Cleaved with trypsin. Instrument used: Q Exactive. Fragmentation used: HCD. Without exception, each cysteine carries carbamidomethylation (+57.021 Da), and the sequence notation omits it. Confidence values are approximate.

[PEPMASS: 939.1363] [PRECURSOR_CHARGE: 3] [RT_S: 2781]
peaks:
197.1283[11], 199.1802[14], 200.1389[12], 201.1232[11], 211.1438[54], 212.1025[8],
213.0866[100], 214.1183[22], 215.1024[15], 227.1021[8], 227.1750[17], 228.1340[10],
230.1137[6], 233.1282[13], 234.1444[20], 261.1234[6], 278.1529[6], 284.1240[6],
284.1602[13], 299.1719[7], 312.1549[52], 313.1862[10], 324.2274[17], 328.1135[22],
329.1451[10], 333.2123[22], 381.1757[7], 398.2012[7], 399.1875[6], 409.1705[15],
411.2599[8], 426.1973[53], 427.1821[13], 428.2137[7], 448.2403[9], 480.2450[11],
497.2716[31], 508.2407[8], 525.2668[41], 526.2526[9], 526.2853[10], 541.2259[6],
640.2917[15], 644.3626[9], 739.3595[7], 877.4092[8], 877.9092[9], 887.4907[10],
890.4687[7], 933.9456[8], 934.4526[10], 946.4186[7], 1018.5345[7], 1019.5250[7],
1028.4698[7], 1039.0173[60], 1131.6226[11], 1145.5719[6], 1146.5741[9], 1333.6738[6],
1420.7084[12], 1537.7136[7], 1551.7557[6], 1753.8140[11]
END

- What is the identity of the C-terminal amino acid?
  Residue: lysine (K).

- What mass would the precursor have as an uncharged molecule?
  (m/z − 1.00728) × 3 = 2814.387 Da.

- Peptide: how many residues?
  A total of 26 residues.

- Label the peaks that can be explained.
  1039.02 = y19 2+; 426.20 = internal PDVN; 312.15 = b3; 525.27 = internal PDVNV; 328.11 = internal DPD; 333.21 = y3; 234.14 = y2; 324.23 = internal PLI; 215.10 = b2; 409.17 = b4-H2O; 640.29 = b6; 427.18 = b4; 284.16 = a3; 1420.71 = y13; 1753.81 = y16; 1131.62 = y10; 934.45 = y17 2+ M+1; 329.15 = internal DVN; 887.49 = y8; 526.29 = internal PLISD; 313.19 = internal VNV; 644.36 = y6; 877.91 = y16 2+ M+1; 448.24 = y4; 526.25 = b5; 411.26 = internal PLIS; 933.95 = y17 2+; 877.41 = y16 2+; 508.24 = b5-H2O; 1018.53 = y9; 739.36 = b7; 428.21 = internal DVNV; 1145.57 = y21 2+; 399.19 = a4; 1333.67 = y12; 1551.76 = y14

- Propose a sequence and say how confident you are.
  VDPDVNVPLISDMSSDIMSRPVDVSK, 0.99

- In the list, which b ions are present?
  b2, b3, b4, b5, b6 and b7.

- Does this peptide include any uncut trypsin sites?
  No missed cleavages.

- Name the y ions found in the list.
  y2, y3, y4, y6, y8, y9, y10, y12, y13, y14, y16, y17, y19 and y21.

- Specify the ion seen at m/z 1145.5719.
  The m/z 1145.5719 peak is y21 2+, meaning the last 21 residues (NVPLISDMSSDIMSRPVDVSK), charge 2+.